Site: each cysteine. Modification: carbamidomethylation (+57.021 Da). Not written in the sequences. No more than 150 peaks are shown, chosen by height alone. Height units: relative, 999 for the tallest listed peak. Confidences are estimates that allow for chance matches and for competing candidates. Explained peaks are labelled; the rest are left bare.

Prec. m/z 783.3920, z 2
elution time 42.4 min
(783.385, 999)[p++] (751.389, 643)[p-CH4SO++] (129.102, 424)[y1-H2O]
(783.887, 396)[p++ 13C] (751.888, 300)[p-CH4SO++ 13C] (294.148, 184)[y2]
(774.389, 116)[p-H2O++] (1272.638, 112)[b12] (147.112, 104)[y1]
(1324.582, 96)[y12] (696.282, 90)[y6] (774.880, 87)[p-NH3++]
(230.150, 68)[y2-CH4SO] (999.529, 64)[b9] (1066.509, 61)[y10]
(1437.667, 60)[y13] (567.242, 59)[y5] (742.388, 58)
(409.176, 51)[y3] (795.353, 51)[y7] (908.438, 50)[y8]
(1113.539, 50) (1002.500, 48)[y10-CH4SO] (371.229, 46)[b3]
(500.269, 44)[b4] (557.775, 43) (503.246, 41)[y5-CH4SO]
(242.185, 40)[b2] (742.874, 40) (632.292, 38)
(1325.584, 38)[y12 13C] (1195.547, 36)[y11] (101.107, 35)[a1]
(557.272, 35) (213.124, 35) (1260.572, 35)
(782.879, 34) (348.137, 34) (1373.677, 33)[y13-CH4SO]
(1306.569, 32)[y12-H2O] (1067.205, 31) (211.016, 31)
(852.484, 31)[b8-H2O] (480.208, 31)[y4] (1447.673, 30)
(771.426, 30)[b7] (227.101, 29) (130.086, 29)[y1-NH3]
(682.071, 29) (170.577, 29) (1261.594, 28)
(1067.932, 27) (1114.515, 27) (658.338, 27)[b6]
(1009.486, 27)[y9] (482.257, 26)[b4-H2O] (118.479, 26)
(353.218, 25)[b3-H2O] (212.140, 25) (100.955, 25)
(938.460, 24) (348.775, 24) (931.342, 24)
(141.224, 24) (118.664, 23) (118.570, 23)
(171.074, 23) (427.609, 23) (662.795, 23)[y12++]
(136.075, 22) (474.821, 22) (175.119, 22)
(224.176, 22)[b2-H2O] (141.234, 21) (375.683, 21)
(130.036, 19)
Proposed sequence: KLEEGTLVESADM(ox)K
ID confidence: 0.99
Modifications: oxidation on M13
Calculated monoisotopic mass: 1564.7654 Da
Mass error: +2.6 ppm
Share of listed intensity explained: 82%
Backbone bonds with an ion: 13 of 13
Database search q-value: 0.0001
From protein: isopentenyl-diphosphate Delta-isomerase (AXG93_745s1210, A0A176VQY4)
Neutral mass: 1564.769 Da

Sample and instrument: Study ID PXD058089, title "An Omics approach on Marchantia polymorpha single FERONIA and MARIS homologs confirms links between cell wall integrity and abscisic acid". The sample analysed here came from Marchantia polymorpha. Experimental condition: run type: fraction series; material: thallus with rhizoids; pooled conditions: Tak-1, Tak-2, Mpfer-1, Mpmri-1; extract: strong cation exchange fractionation; fraction: SCX fraction 6. Proteins were subjected to digestion with trypsin. MS instrument: Q Exactive Plus | fragmentation: HCD.